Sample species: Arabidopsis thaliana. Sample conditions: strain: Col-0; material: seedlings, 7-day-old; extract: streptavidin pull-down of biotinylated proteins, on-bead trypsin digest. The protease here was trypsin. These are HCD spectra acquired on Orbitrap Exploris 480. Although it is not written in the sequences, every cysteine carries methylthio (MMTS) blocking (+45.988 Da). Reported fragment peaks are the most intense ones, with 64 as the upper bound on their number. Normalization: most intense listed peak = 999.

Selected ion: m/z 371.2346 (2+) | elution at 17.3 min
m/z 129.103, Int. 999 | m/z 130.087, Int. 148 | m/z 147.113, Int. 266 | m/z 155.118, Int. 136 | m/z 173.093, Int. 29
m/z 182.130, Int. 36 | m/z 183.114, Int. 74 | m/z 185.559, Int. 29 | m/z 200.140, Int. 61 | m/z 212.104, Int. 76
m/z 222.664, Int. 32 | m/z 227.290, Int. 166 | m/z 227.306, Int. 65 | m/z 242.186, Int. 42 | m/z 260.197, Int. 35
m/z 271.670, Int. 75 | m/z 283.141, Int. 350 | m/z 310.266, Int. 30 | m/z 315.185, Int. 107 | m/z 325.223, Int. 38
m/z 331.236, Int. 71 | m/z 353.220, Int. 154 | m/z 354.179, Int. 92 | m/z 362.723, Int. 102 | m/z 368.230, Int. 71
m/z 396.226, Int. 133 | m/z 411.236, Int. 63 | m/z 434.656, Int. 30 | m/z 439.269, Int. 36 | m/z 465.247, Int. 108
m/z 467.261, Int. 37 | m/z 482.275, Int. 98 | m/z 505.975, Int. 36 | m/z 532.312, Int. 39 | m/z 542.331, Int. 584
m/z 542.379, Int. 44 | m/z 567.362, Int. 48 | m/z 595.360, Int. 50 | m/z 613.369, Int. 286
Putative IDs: {"KAPNAIK": "99%"}
Modified residues: none; Elemental formula: C33H60N10O9; Theoretical neutral mass: 740.4545 Da; Matched intensity: 78%; Backbone bonds with an ion: 5 of 6; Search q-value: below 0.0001; Neutral mass: 740.455 Da; Order not shown by the fragments: P3-N4
Matched peaks:
y1-H2O: 129.10
y5: 542.33
internal-APN: 283.14
y6: 613.37
y1: 147.11
y1-NH3: 130.09
internal-PNAI: 396.23
b5-NH3: 465.25
prec-NH3++: 362.72
b5: 482.28
internal-APNA: 354.18
internal-PN: 212.10
y5++: 271.67
b2-NH3: 183.11
y3: 331.24
b4: 411.24
b2: 200.14
b6: 595.36
a6: 567.36
y2-H2O: 242.19
b2-H2O: 182.13
y2: 260.20